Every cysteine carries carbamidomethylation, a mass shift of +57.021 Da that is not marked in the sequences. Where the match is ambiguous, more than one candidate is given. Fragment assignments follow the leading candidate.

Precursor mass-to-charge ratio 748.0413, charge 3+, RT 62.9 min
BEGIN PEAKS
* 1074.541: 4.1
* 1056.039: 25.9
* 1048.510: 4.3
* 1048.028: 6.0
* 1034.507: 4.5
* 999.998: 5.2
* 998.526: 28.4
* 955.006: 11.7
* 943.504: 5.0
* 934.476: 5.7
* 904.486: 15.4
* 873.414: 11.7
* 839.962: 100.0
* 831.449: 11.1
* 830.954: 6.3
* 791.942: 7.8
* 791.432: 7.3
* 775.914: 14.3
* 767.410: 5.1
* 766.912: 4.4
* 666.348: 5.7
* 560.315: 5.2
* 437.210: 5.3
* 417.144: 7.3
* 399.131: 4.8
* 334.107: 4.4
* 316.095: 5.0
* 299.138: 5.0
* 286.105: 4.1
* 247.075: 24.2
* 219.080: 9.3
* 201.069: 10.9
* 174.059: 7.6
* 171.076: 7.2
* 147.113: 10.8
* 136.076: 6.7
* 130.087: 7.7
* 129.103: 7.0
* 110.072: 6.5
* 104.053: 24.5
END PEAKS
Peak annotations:
m/z 147.113: y1+ +K
m/z 791.432: y12++
m/z 839.962: y13++ +P
m/z 904.486: y14++ +E
m/z 955.006: y15++ +T
m/z 998.526: y16++ +S
m/z 1056.039: y17++ +D
m/z 247.075: b2+ +MD
m/z 334.107: b3+ +S
m/z 1048.510: b17++
m/z 129.103: y1-H2O+
m/z 130.087: y1-NH3+
m/z 830.954: y13-H2O++
m/z 831.449: y13-NH3++
m/z 316.095: b3-H2O+
m/z 417.144: b4-H2O+
m/z 219.080: a2+
m/z 104.053: imm(M)
m/z 136.076: imm(Y)
Potential peptides:
1. MDSTEPPYSQK(me3)RYEEIVK (35%)

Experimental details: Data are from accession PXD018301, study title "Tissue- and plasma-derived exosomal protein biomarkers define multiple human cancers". Species in the dataset: Homo sapiens and Mus musculus. The sample: material: exosomes from cell culture supernatant; extract: sequential ultracentrifugation, tryptic digest. The protein sample was treated with trypsin for digestion. Dissociation method: HCD.